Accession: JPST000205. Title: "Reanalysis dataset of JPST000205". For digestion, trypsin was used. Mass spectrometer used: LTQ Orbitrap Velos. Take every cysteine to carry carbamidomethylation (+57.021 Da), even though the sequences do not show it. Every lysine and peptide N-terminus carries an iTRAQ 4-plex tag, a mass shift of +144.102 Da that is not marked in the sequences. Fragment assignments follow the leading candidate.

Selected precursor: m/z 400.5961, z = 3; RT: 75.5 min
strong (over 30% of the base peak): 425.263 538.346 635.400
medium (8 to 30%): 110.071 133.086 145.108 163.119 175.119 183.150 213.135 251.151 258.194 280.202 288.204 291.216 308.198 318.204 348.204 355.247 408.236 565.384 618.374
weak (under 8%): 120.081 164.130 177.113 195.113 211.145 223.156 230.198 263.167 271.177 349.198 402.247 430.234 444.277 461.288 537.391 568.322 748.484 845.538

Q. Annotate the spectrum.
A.
y1 +R 175.119
y2 +I 288.204
y3 +H 425.263
y3^2+ 213.135
y4 +L 538.346
y5 +P 635.400
y5^2+ 318.204
y6 +L 748.484
y7 +P 845.538
b1 +L 258.194
b2 +P 355.247
b4 +PL 565.384
y2-NH3 271.177
y3-NH3 408.236
y5-NH3 618.374
a1 230.198
a4 537.391
PL-CO internal 183.150
PP internal 195.113
PL internal 211.145
LH-CO internal 223.156
LH internal 251.151
PPL internal 308.198
PLH internal 348.204
LPLH internal 461.288
Imm-H 110.071

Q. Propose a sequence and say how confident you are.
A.
- LPPLPLHIR, probability 99%

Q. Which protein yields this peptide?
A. Phosphatase and actin regulator 4 (PHACTR4, Q8IZ21), residues 412 to 420.

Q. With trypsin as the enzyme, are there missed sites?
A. Count: 0.

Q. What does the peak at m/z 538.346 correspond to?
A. Peak at m/z 538.346, assigned y4: the last 4 residues (LHIR), charge 1+.

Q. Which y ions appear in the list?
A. y1, y2, y3, y4, y5, y6 and y7.